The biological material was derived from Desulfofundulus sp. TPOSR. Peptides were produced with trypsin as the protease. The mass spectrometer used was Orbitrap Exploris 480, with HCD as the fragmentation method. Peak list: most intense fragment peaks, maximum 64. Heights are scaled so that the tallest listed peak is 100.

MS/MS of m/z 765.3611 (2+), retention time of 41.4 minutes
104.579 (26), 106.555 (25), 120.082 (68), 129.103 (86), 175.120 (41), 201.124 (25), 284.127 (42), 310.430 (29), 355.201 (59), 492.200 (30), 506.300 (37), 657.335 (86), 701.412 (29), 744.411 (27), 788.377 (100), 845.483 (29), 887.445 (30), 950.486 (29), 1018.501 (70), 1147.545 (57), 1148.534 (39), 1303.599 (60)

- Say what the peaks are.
  - y1 +R, 175.120
- y6, 657.335
- y7 +M, 788.377
- y8 +V, 887.445
- y9 +M, 1018.501
- y10 +E, 1147.545
- b3 +PEG, 284.127

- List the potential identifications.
  #1 PEGVEMVMPGDNVR (0.99)

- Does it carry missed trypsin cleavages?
  Zero missed sites.

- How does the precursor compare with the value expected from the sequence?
  Calculated m/z 765.3580 implies an error of +4.1 ppm.